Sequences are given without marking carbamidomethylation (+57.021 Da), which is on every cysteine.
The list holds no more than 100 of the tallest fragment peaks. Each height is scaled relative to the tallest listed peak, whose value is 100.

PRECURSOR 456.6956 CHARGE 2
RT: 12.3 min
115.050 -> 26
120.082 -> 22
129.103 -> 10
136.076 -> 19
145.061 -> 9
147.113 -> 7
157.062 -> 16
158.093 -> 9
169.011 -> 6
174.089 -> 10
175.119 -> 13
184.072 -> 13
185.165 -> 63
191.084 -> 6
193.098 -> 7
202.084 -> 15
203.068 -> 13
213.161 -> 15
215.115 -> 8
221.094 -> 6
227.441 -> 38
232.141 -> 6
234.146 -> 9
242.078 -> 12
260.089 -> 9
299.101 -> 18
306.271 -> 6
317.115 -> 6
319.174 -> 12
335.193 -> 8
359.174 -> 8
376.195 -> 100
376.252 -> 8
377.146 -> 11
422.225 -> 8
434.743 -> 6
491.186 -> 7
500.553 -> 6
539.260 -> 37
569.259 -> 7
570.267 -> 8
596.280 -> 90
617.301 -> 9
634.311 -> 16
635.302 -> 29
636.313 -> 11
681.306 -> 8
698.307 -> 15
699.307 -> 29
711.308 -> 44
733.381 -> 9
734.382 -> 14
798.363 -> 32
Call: GGSDGYGSGR (0.99)
Chemical formula: C35H53N13O16
Calculated mass: 911.3733 Da
Precursor mass error: +3.6 ppm
Share of listed intensity explained: 52%
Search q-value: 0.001
Source protein: Heterogeneous nuclear ribonucleoproteins A2/B1 (HNRNPA2B1, P22626)
Taxon: Homo sapiens
Annotated peaks:
376.195	y4+
596.280	y6+
711.308	y7+
539.260	y5+
115.050	b2+
136.076	imm. Y
299.101	b4-H2O+
202.084	b3+
184.072	b3-H2O+
175.119	y1+
203.068	SD internal
242.078	GSD-H2O internal
319.174	y3+
174.089	a3+
158.093	y1-NH3+
260.089	GSD internal
145.061	GS internal
359.174	y4-NH3+
215.115	y2-NH3+
193.098	GY-CO internal
232.141	y2+
221.094	GY internal

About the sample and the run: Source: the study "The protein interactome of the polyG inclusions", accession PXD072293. The sample comes from Homo sapiens. HEK293T nuclei treated with DNase/RNase, washed with 2 M NaCl and 4% sarcosyl, ultracentrifuged to an insoluble inclusion fraction; trypsin digestion; label-free LC-MS/MS. Experimental condition: strain: HEK293T; material: cells; genotype: nuclear polyG-EGFP overexpression; treatment: transfection with polyG-EGFP plasmid; time: 48 hours post transfection; extract: purified sarcosyl-insoluble inclusion fraction. For digestion, trypsin was used. Fragmentation: HCD; instrument: timsTOF Pro.